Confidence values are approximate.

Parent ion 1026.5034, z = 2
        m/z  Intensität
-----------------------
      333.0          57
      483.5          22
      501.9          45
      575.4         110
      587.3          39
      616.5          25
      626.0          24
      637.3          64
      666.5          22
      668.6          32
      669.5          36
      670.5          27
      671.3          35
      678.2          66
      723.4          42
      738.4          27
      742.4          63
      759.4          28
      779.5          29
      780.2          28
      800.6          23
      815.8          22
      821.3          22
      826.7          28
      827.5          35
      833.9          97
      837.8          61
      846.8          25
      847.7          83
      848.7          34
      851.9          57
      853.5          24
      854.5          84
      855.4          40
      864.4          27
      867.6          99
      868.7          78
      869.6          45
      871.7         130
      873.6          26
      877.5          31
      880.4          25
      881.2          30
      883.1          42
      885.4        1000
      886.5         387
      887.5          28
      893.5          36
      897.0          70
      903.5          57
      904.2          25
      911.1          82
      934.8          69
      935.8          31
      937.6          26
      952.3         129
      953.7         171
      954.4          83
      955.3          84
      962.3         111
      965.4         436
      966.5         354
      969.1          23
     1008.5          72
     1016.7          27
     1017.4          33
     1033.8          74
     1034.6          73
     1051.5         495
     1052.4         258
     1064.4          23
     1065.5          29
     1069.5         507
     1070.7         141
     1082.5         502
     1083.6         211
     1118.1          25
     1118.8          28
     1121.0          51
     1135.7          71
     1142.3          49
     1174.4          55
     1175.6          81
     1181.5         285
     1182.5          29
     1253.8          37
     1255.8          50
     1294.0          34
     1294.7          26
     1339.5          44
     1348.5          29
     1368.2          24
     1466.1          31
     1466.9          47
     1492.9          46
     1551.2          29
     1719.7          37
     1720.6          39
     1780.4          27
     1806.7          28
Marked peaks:
y5: 575.4
y6: 742.4
y10: 1082.5
y11: 1181.5
b6: 587.3
b9: 871.7
b11: 1069.5
b13: 1253.8
y9-H3PO4: 885.4
y9-H2O: 965.4
y10-NH3: 1065.5
b9-H2O: 853.5
b9-NH3: 854.5
b10-NH3: 953.7
b11-H2O: 1051.5
b16-H3PO4: 1492.9
a7: 616.5
b9-NH3 13C: 855.4
b11-H2O 13C: 1052.4
b11 13C: 1070.7
y11 13C: 1182.5
ID: LSDASLGNIVVPSGS(+79.97)LETGR (very likely); alternatively LSDASLGNIVVPS(+79.97)GSLETGR (long shot)
The peaks do not settle the modification site.
Molecular formula: C83H143N24O34P | Monoisotopic mass: 2050.9936 Da | Precursor error: -0.7 ppm | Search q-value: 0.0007 | Order not fixed by the main ion series: L1-L6, G7-I9, P12-S13, L16-R20

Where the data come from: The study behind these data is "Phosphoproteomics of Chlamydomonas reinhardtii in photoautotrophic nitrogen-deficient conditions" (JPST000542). Sample conditions: organism: Chlamydomonas reinhardtii; material: cells; genotype: wild type; medium: photoautotrophic, nitrogen-deficient, air with 5% CO2. Digestion protease: trypsin. Analysis was carried out on LTQ Orbitrap. Fragment masses are of low resolution, good to about 0.5 m/z.